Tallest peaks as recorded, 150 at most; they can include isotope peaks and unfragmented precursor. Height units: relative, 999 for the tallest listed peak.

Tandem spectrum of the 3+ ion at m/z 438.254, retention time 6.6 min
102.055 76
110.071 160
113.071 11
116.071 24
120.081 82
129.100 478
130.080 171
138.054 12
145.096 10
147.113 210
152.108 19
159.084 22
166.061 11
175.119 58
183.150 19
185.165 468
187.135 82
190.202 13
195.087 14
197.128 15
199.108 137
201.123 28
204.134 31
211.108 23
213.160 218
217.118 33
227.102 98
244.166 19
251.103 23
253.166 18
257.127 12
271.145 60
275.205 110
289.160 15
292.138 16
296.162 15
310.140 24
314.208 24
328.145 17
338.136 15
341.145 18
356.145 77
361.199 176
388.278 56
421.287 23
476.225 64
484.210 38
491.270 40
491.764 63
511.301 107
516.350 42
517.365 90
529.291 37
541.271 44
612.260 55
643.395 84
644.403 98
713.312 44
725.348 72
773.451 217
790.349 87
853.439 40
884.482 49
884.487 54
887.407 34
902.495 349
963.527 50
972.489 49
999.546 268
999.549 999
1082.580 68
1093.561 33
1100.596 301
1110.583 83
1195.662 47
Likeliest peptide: VLTPEEQQLKK
Conf.: 99%
Formula: C58H101N15O19; Calculated monoisotopic mass: 1311.7398 Da; Intensity explained: 42%; Bonds covered: 8 of 10; Observed mass: 1311.740 Da; Order taken from the database: V1-L2, Q8-L9
Fragment assignments:
m/z 102.055: Imm-E
m/z 147.113: y1
m/z 185.165: a2
m/z 213.160: b2
m/z 275.205: y2
m/z 314.208: b3
m/z 338.136: internal PEE-H2O
m/z 356.145: internal PEE
m/z 491.270: y8-H2O++
m/z 491.764: y8-NH3++
m/z 516.350: y4
m/z 612.260: internal PEEQQ
m/z 644.403: y5
m/z 725.348: internal PEEQQL
m/z 773.451: y6
m/z 884.482: y7-H2O
m/z 902.495: y7
m/z 999.546: y8
m/z 1082.580: y9-H2O
m/z 1100.596: y9
m/z 1195.662: y10-H2O

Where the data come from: The proteins were cleaved with trypsin.